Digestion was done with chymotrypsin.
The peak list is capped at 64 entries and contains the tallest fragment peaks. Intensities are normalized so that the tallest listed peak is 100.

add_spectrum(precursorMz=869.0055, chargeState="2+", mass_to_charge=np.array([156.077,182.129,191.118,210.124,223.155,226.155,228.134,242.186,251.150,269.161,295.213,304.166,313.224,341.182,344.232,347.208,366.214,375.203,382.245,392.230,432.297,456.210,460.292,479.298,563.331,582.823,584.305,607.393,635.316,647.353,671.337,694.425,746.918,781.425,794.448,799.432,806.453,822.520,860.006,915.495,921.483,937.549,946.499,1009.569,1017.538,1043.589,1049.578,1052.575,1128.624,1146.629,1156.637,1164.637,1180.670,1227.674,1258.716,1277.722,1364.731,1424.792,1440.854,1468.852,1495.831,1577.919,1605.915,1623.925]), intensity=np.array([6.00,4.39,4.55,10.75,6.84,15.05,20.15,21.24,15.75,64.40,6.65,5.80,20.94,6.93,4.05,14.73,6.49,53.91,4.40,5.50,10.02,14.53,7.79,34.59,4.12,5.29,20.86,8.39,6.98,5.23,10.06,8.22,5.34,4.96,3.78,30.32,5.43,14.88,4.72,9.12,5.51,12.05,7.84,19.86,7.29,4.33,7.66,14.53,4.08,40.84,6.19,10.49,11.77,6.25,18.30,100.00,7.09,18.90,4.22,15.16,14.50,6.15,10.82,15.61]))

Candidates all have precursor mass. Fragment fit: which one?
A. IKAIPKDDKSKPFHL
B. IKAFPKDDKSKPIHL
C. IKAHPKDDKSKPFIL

Candidate B.

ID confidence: 99%
Peak labels: y11 at 1277.722 | y2 at 269.161 | y4 at 479.298 | b2 at 242.186 | b3 at 313.224 | int(PKDDK) at 584.305 | y12 at 1424.792 | b11 at 1258.716 | y2-H2O at 251.150 | y14 at 1623.925 | b13 at 1468.852 | int(PK) at 226.155 | y7 at 822.520 | int(KAF) at 347.208 | int(PKDD) at 456.210 | y9 at 1052.575 | y13 at 1495.831 | y8 at 937.549 | y10 at 1180.670 | b14 at 1605.915 | int(PKDDKS) at 671.337 | a4 at 432.297 | b8 at 915.495 | y5 at 607.393 | y6 at 694.425 | b4 at 460.292 | int(PKD) at 341.182 | b3-H2O at 295.213 | a14 at 1577.919 | precursor-H2O++ at 860.006 | y3 at 382.245 | b9 at 1043.589 | a13 at 1440.854 | int(KSK) at 344.232 | b14-H2O++ at 794.448